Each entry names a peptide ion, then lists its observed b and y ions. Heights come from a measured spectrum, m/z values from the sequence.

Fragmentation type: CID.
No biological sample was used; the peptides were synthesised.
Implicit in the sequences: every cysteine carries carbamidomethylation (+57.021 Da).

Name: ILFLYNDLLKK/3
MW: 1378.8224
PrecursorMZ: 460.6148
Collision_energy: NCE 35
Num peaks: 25
147.113 1 y1
194.650 1 y3++
227.175 7 b2
251.192 1 y4++
275.208 1 y2
308.705 1 y5++
365.727 1 y6++
374.244 1 b3
388.292 1 y3
447.258 2 y7++
487.328 1 b4
501.376 1 y4
503.800 5 y8++
577.334 100 y9++
616.403 1 y5
617.366 1 b10++
633.876 15 y10++
650.391 1 b5
730.446 1 y6
764.434 1 b6
879.461 1 b7
893.509 1 y7
992.545 1 b8
1006.593 1 y8
1105.629 1 b9

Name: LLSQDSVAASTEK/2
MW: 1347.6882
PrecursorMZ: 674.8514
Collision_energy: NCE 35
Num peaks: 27
227.175 14 b2
276.155 3 y2
314.207 9 b3
353.193 2 y7++
377.203 6 y3
442.266 5 b4
454.222 3 y9++
464.235 42 y4
518.251 6 y10++
535.272 26 y5
557.293 12 b5
561.767 62 y11++
606.309 47 y6
618.309 17 y12++
644.325 19 b6
705.378 13 y7
743.393 8 b7
792.410 28 y8
814.430 12 b8
885.468 22 b9
907.437 35 y9
972.500 4 b10
1035.495 12 y10
1073.547 6 b11
1122.527 100 y11
1202.590 10 b12
1235.611 1 y12

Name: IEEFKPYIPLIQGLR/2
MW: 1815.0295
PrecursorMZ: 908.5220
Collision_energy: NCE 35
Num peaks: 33
288.203 1 y2
345.224 1 y3
372.177 7 b3
454.232 1 b7++
455.298 1 y8++
473.283 1 y4
519.245 8 b4
559.300 1 b9++
585.356 1 y10++
586.367 1 y5
647.340 3 b5
649.403 7 y11++
672.384 1 b11++
699.451 1 y6
722.937 5 y12++
736.413 1 b12++
744.393 1 b6
787.459 3 y13++
796.504 22 y7
851.980 1 y14++
1020.540 7 b8
1072.651 3 y9
1117.593 1 b9
1169.704 100 y10
1230.677 1 b10
1297.799 4 y11
1343.761 1 b11
1444.867 1 y12
1471.820 1 b12
1528.841 1 b13
1573.910 1 y13
1641.925 1 b14
1702.953 1 y14

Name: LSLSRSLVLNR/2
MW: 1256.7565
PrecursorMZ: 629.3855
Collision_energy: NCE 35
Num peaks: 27
201.123 10 b2
279.174 2 b5++
289.162 10 y2
314.207 3 b3
322.690 7 b6++
351.219 8 y6++
379.232 6 b7++
401.239 11 b4
402.246 38 y3
429.269 11 y7++
485.308 10 b9++
501.314 48 y4
529.327 36 y9++
542.330 20 b10++
557.341 39 b5
572.844 43 y10++
614.398 93 y5
644.373 11 b6
701.430 65 y6
757.457 32 b7
856.525 88 b8
857.532 26 y7
944.564 2 y8
969.609 45 b9
1057.648 14 y9
1083.652 100 b10
1144.680 3 y10

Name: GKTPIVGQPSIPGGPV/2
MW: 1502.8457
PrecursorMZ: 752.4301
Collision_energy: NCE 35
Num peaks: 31
215.139 2 y2
272.160 3 y3
287.171 1 b3
329.182 1 y4
384.224 1 b4
391.232 1 b8++
426.235 84 y5
483.274 1 b10++
497.308 2 b5
539.319 3 y6
588.343 1 b12++
596.377 7 b6
616.854 1 b13++
626.351 1 y7
645.364 1 b14++
653.398 1 b7
693.891 1 b15++
723.404 47 y8
781.457 33 b8
851.462 2 y9
878.509 1 b9
908.484 16 y10
965.541 2 b10
1007.552 7 y11
1078.625 100 b11
1120.636 1 y12
1175.678 1 b12
1217.689 5 y13
1232.700 2 b13
1289.721 9 b14
1318.737 2 y14

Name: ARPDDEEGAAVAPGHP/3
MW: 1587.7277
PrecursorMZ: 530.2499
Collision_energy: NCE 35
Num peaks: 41
163.103 1 b3++
204.106 1 y4++
228.146 1 b2
239.624 1 y5++
253.130 1 y2
289.158 4 y6++
310.151 1 y3
324.677 5 y7++
342.651 1 b6++
360.195 1 y8++
388.706 2 y9++
407.172 79 b7++
407.204 79 y4
435.683 3 b8++
440.225 1 b4
453.227 1 y10++
471.202 32 b9++
478.241 72 y5
506.720 75 b10++
517.749 1 y11++
555.252 1 b5
556.254 92 b11++
577.309 43 y6
591.773 100 b12++
632.776 1 y13++
640.299 1 b13++
648.346 14 y7
668.810 1 b14++
681.302 1 y14++
684.295 1 b6
719.383 1 y8
737.339 5 b15++
759.353 1 y15++
776.405 1 y9
813.337 3 b7
870.359 2 b8
905.448 1 y10
941.396 6 b9
1012.433 9 b10
1111.501 1 b11
1182.539 1 b12